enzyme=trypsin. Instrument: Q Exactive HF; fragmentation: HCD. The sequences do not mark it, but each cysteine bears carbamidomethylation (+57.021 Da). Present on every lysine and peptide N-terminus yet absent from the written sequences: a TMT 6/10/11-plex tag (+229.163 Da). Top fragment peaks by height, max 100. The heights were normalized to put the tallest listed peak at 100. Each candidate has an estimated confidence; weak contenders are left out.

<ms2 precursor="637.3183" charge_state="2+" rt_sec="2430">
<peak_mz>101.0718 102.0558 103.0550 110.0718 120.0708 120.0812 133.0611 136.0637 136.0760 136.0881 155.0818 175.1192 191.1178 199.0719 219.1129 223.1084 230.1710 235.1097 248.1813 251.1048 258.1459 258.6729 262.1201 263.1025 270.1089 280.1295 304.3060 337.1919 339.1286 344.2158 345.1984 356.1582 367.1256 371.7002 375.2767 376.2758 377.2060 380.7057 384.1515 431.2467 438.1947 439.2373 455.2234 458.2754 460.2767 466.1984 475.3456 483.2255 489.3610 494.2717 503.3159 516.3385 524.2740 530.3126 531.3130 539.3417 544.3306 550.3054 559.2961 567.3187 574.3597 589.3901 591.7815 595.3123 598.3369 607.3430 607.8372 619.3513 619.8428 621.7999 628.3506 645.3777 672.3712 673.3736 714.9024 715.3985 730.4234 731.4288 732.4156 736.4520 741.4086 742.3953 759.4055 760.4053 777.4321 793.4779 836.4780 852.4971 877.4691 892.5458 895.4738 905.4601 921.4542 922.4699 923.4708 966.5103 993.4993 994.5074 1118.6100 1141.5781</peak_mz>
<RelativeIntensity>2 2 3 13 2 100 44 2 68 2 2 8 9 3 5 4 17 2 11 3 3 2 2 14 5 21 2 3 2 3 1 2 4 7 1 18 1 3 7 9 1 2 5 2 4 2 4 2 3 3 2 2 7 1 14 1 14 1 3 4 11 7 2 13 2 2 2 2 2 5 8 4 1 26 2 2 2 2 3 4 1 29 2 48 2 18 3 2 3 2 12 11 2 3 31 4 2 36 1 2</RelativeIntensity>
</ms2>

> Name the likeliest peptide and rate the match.
NSLESYAFN
Reliability: near certain
Also possible: none

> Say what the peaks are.
102.0558 imm. E, 120.0812 imm. F, 133.0611 y1, 136.0760 imm. Y, 191.1178 int. AF-CO, 219.1129 int. AF, 223.1084 int. SY-CO, 230.1710 whole tag, 235.1097 int. YA, 251.1048 int. SY, 262.1201 y2-H2O, 263.1025 y2-NH3, 280.1295 y2, 344.2158 b1, 431.2467 b2, 516.3385 a3, 544.3306 b3, 645.3777 a4, 673.3736 b4, 732.4156 a5, 742.3953 b5-H2O, 760.4053 b5, 895.4738 a6, 905.4601 b6-H2O, 923.4708 b6, 966.5103 a7, 994.5074 b7, 1141.5781 b8

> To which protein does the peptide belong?
Heat shock cognate 71 kDa protein (Hspa8, P63018), residues 540 to 548 (shared; other genes: 4).

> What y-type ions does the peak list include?
y1 and y2.